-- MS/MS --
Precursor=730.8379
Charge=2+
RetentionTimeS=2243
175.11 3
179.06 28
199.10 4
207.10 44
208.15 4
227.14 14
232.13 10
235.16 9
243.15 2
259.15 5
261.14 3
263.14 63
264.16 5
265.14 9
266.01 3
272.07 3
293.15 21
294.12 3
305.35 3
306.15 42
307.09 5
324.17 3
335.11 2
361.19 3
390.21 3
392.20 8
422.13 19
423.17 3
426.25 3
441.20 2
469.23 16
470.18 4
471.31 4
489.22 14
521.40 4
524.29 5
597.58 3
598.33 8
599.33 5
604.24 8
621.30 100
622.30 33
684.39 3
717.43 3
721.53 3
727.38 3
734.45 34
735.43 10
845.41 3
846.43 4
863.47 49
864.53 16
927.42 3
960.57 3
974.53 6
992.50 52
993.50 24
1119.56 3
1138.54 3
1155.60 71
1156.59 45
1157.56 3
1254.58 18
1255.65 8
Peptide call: (+43.01)-YVYEELPYEGR (confidence 0.90)
Mods: carbamylation on the N-terminus
Chemical formula: C67H93N15O22
Matched intensity: 73%
Backbone bonds with an ion: 10 of 10
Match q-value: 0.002
Neutral mass: 1459.661 Da
Order not fixed by the main ion series: none
Fragment annotation: [(175.11, "y1"), (179.06, "a1"), (207.10, "b1"), (232.13, "y2"), (306.15, "b2"), (361.19, "y3"), (441.20, "a3"), (469.23, "b3"), (470.18, "b3 M+1"), (524.29, "y4"), (598.33, "b4"), (604.24, "y5-NH3"), (621.30, "y5"), (622.30, "y5 M+1"), (717.43, "y6-NH3"), (727.38, "b5"), (734.45, "y6"), (735.43, "y6 M+1"), (845.41, "y7-H2O"), (846.43, "y7-NH3"), (863.47, "y7"), (864.53, "y7 M+1"), (974.53, "y8-H2O"), (992.50, "y8"), (993.50, "y8 M+1"), (1138.54, "y9-NH3"), (1155.60, "y9"), (1156.59, "y9 M+1"), (1254.58, "y10"), (1255.65, "y10 M+1")]

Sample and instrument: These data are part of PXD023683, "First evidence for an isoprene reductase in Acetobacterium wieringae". Sample details: organism: enrichment culture (Acetobacterium wieringae and Comamonas sp.); material: cells; medium: H2/bicarbonate minimal medium; treatment: isoprene; time: 10 days. The protein sample was treated with trypsin for digestion. Run on Orbitrap Fusion Lumos, fragmented with HCD. MS2 resolution: low (0.5 m/z tolerance).